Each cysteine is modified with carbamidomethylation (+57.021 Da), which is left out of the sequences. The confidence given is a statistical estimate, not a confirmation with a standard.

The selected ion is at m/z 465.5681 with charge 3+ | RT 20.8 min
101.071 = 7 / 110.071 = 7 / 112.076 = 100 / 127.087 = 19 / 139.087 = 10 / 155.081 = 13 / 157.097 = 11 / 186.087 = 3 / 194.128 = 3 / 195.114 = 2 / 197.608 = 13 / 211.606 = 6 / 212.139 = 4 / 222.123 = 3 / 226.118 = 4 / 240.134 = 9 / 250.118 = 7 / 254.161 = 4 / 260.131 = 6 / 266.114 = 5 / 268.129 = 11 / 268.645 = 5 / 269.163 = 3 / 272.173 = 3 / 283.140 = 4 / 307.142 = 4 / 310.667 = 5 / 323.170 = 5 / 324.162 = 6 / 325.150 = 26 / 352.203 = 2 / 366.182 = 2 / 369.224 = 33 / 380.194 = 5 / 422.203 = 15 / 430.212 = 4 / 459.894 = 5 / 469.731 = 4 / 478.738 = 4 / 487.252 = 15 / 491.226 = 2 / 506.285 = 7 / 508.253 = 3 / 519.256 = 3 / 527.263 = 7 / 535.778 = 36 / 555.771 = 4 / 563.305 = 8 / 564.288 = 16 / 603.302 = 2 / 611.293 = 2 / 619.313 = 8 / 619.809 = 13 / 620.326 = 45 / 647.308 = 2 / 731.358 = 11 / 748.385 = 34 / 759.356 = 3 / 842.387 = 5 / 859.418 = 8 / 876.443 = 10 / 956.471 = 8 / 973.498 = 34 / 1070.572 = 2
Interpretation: [Acetyl]-PQGPPQQGGHPRP - 99%
Modified residues: acetylation on the N-terminus | Molecular formula: C60H91N21O18 | Mass error: -1.9 ppm | Matched intensity: 84% | Backbone bonds with an ion: 10 of 12 | Protein: Salivary acidic proline-rich phosphoprotein 1/2 (PRH1, P02810) | Residues: 108-120 | Organism: Homo sapiens | Neutral mass: 1393.682 Da | Order not shown by the fragments: P1-Q2, R12-P13
Annotation:
ion	m/z
imm. Q	101.071
imm. H	110.071
a1	112.076
int GP-CO	127.087
int GP	155.081
int QG	186.087
int PP	195.114
int PQ	226.118
a2	240.134
b2-H2O	250.118
y2-H2O	254.161
b2	268.129
y2	272.173
int QGP	283.140
b3-H2O	307.142
y6 2+	310.667
int PPQ	323.170
b3	325.150
y7-NH3 2+	366.182
y3	369.224
int QGPP	380.194
b4	422.203
y8-NH3 2+	430.212
precursor-NH3 3+	459.894
y9-NH3 2+	478.738
y9 2+	487.252
y4	506.285
int PPQQG	508.253
b5	519.256
y10-NH3 2+	527.263
y10 2+	535.778
y11-NH3 2+	555.771
y5	563.305
y11 2+	564.288
y6-NH3	603.302
y12-NH3 2+	619.809
y6	620.326
y7-NH3	731.358
y7	748.385
y8-NH3	859.418
y8	876.443
y9-NH3	956.471
y9	973.498

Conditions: The sample originates from Homo sapiens. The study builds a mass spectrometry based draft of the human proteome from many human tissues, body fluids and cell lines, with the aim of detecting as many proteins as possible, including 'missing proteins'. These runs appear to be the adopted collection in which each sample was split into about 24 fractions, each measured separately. Fragmentation technique: HCD.